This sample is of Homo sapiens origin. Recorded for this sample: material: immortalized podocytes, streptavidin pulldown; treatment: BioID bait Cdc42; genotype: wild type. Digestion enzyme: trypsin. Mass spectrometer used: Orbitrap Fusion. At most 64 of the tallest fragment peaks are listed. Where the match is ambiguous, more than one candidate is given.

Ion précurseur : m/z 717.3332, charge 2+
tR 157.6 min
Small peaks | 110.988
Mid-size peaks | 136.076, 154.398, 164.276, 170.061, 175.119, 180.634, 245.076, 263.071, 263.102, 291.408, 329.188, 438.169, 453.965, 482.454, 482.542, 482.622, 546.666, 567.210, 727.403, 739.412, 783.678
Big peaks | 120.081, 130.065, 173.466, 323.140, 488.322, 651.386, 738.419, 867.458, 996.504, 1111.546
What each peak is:
imm. F 120.081
imm. Y 136.076
y1 175.119
int. DE 245.076
int. FD 263.102
b2 323.140
b3 438.169
y4 488.322
b4 567.210
y5 651.386
y6 738.419
y7 867.458
y8 996.504
y9 1111.546
Putative IDs:
1) [Formyl]-FFDEESYSLLR, probability 85%
Mods: formylation on the N-terminus
Elemental formula: C66H92N14O22
Theoretical neutral mass: 1432.6511 Da
Precursor error: +0.5 ppm
Explained intensity: 60%
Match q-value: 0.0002
Neutral mass: 1432.652 Da
Order taken from the database: F1-F2, S8-L10